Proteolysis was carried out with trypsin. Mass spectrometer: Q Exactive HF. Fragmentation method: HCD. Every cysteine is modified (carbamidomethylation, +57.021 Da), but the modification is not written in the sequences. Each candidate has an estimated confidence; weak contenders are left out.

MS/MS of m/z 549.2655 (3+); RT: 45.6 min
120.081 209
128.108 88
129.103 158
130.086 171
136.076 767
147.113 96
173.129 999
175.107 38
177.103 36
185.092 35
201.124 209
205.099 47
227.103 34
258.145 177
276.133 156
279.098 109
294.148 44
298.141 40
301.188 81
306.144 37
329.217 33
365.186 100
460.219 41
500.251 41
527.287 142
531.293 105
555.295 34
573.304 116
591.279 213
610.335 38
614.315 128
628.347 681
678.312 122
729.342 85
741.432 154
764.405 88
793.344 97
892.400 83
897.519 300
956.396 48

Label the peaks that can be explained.
| m/z | ion |
|---|---|
| 147.113 | y1 +K |
| 294.148 | y2 +M[Oxidation] |
| 365.186 | y3 +A |
| 591.279 | y5 +PE |
| 678.312 | y6 +S |
| 793.344 | y7 +D |
| 956.396 | y8 +Y |
| 129.103 | y1-H2O |
| 130.086 | y1-NH3 |
| 301.188 | y3-CH4SO |
| 614.315 | y6-CH4SO |
| 729.342 | y7-CH4SO |
| 892.400 | y8-CH4SO |
| 185.092 | b2-H2O |
| 460.219 | b5-H2O |
| 573.304 | b6-H2O |
| 175.107 | a2 |
| 276.133 | internal GFA |
| 298.141 | internal PEA |
| 306.144 | internal TGF |
| 120.081 | imm(F) |
| 136.076 | imm(Y) |

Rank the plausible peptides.
1. TTGFALVYDSPEAM[Oxidation]K, very strong, 99%

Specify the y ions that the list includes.
y1, y2, y3, y5, y6, y7 and y8.

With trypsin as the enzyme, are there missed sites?
No missed cleavages.

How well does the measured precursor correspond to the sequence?
m/z (calc) = 549.2641; error = +2.5 ppm.

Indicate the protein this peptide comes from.
40S ribosomal protein S24 (SMACR_06911, A0A8S8ZZP5), residues 72 to 86.